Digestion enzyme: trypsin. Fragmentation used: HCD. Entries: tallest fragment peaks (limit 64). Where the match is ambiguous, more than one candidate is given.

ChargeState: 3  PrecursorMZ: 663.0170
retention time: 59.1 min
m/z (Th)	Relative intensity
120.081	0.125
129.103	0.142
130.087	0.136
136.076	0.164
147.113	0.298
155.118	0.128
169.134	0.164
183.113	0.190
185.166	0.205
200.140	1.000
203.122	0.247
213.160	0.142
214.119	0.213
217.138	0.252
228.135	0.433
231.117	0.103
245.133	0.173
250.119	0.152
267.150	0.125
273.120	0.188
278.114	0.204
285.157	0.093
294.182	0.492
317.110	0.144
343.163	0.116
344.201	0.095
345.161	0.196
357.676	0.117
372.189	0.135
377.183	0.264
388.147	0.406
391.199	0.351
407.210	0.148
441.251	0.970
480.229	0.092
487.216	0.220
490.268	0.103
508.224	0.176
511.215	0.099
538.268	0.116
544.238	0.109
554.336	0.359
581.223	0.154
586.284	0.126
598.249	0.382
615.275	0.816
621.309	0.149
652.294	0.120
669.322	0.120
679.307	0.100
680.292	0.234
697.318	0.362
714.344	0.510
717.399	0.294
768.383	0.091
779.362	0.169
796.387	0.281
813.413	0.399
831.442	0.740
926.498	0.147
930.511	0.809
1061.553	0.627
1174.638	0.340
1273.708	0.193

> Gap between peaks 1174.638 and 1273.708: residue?
Between the peaks lies a gap of 99.070, matching valine (V), for which the residue mass is 99.068.

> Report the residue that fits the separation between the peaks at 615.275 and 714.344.
Peak-to-peak difference 99.069; matches valine (V), residue mass 99.068.

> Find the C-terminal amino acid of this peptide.
Lysine [K].

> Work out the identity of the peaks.
147.113 is y1, 294.182 is y2, 441.251 is y3, 554.336 is y4, 717.399 is y5, 831.442 is y6, 930.511 is y7, 1061.553 is y8, 1174.638 is y9, 1273.708 is y10, 228.135 is b2, 343.163 is b3, 544.238 is b5, 615.275 is b6, 714.344 is b7, 813.413 is b8, 926.498 is b9, 129.103 is y1-H2O, 130.087 is y1-NH3, 598.249 is b6-NH3, 697.318 is b7-NH3, 796.387 is b8-NH3, 200.140 is a2, 185.166 is internal VI-CO, 203.122 is internal MV-CO, 213.160 is internal VI, 214.119 is internal VN, 217.138 is internal IM-CO, 231.117 is internal MV, 245.133 is internal IM, 250.119 is internal NY-CO, 273.120 is internal SNA, 278.114 is internal NY, 285.157 is internal NAV, 317.110 is internal DSN, 344.201 is internal VIM, 345.161 is internal MVN, 372.189 is internal SNAV, 377.183 is internal VNY, 388.147 is internal DSNA, 391.199 is internal NYI, 490.268 is internal VNYI, 508.224 is internal MVNY, 538.268 is internal NYIF, 120.081 is Imm-F, 136.076 is Imm-Y

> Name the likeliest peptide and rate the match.
NLDSNAVVIMVNYIFFK, 99%